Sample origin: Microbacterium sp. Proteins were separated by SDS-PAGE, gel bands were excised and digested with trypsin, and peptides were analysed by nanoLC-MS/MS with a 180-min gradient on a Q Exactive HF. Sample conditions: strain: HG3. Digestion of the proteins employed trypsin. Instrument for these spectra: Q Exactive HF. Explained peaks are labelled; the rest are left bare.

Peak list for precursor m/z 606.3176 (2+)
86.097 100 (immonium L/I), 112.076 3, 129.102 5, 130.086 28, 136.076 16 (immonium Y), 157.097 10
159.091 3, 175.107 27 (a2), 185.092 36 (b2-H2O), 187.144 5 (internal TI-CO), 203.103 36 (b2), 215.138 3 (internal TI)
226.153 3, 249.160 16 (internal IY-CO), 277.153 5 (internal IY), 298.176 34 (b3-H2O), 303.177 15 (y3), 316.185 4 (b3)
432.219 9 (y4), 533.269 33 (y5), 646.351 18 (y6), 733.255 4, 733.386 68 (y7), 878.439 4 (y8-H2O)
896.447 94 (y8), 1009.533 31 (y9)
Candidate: TTIYSITEAGR
Confidence in the match: 99%
Also possible: none
Molecular formula: C52H86N14O19 | Monoisotopic mass: 1210.6194 Da | Error: +1.1 ppm | Cleavages seen: 7 of 10 | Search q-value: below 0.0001 | Precursor neutral mass: 1210.621 Da | Order not fixed by the main ion series: A9-R11